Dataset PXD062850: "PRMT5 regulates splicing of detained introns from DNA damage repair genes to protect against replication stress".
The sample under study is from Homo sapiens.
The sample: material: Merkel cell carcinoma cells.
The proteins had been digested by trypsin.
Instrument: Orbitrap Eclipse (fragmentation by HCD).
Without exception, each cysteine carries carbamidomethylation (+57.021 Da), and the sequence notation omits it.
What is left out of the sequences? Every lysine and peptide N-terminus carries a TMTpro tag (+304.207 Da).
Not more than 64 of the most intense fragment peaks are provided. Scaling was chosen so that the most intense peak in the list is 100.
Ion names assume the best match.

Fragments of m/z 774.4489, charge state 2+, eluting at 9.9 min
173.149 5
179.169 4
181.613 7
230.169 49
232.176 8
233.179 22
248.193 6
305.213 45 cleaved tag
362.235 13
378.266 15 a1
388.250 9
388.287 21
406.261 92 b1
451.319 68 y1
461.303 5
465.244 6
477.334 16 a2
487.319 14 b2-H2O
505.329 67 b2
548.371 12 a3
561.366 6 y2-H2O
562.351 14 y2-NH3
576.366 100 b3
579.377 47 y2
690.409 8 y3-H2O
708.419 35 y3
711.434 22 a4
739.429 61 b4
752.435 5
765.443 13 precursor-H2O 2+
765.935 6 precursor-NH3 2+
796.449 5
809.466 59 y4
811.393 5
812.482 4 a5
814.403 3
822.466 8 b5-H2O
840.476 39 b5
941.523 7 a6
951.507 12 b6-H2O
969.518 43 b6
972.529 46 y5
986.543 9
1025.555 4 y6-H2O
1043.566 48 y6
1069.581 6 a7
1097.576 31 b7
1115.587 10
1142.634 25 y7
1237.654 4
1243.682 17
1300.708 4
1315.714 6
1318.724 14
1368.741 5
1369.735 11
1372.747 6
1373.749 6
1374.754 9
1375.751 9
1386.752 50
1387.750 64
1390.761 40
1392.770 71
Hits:
1) TVAYTEQK, probability 99%
Modifications: only the fixed ones; Molecular formula: C57[13C]14H116N12[15N]4O21; Calculated mass: 1546.8852 Da; Share of listed intensity explained: 66%; Bond coverage: 7 of 7; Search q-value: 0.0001; Protein match: Protein disulfide-isomerase A3 (PDIA3, P30101); Residues: 219-226; Species: Homo sapiens; Residues the ladder does not order: none